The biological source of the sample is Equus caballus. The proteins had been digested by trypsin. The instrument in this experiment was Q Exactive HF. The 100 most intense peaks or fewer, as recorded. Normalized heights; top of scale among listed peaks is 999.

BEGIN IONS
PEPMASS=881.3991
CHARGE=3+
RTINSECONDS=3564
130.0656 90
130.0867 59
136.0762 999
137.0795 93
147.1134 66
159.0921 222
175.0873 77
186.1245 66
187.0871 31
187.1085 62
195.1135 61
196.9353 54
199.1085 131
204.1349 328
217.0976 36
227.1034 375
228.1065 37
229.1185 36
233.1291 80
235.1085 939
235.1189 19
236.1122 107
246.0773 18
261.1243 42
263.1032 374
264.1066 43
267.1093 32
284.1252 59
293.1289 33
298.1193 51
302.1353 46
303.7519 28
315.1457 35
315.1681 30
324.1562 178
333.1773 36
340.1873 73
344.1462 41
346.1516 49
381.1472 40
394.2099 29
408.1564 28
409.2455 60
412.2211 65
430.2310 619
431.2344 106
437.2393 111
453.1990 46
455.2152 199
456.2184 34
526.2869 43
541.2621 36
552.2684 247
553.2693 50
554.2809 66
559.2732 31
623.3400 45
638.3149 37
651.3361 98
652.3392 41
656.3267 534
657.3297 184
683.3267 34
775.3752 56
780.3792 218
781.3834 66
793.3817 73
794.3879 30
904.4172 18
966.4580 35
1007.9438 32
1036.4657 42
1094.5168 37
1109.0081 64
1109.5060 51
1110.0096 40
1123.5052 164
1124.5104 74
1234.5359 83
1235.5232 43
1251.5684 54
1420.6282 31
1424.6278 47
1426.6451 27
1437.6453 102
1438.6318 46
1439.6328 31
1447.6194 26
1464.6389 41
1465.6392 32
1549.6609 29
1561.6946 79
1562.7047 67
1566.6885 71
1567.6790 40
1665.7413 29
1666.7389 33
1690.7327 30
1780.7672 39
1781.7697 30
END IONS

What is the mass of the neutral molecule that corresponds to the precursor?
2641.175 Da, from (m/z − 1.00728) × 3.

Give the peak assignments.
[(147.1134, "y1"), (204.1349, "y2"), (333.1773, "y3"), (430.2310, "y4"), (559.2732, "y5"), (656.3267, "y6"), (793.3817, "y7"), (1036.4657, "y9"), (1123.5052, "y10"), (1251.5684, "y11"), (1437.6453, "y12"), (1566.6885, "y13"), (1665.7413, "y14"), (1780.7672, "y15"), (1109.0081, "y19++"), (263.1032, "b2"), (130.0867, "y1-NH3"), (186.1245, "y2-H2O"), (187.1085, "y2-NH3"), (315.1681, "y3-H2O"), (412.2211, "y4-H2O"), (541.2621, "y5-H2O"), (638.3149, "y6-H2O"), (775.3752, "y7-H2O"), (904.4172, "y8-H2O"), (1234.5359, "y11-NH3"), (1420.6282, "y12-NH3"), (1549.6609, "y13-NH3"), (408.1564, "b3-H2O"), (235.1085, "a2"), (195.1135, "internal PP"), (199.1085, "internal PE-CO"), (227.1034, "internal PE"), (229.1185, "internal ID"), (233.1291, "internal YP-CO"), (235.1189, "internal HP"), (261.1243, "internal YP"), (267.1093, "internal EH"), (284.1252, "internal PEG"), (315.1457, "internal WQ"), (324.1562, "internal PPE"), (340.1873, "internal PEI"), (344.1462, "internal DVE"), (437.2393, "internal PPEI"), (453.1990, "internal PEPE"), (455.2152, "internal PEID"), (552.2684, "internal PPEID"), (554.2809, "internal PEIDV"), (651.3361, "internal PPEIDV"), (683.3267, "internal PEIDVE"), (136.0762, "imm. Y"), (159.0921, "imm. W"), (137.0795, "imm. Y iso1"), (228.1065, "internal PE iso1"), (236.1122, "a2 iso1"), (264.1066, "b2 iso1"), (431.2344, "y4 iso1"), (456.2184, "internal PEID iso1"), (553.2693, "internal PPEID iso1"), (652.3392, "internal PPEIDV iso1"), (657.3297, "y6 iso1"), (794.3879, "y7 iso1"), (1109.5060, "y19++ iso1"), (1110.0096, "y19++ iso2"), (1124.5104, "y10 iso1"), (1567.6790, "y13 iso1"), (1666.7389, "y14 iso1"), (1781.7697, "y15 iso1")]

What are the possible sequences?
DFYPPEIDVEWQSNEHPEPEGK
Assignment confidence: confident

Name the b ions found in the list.
b2.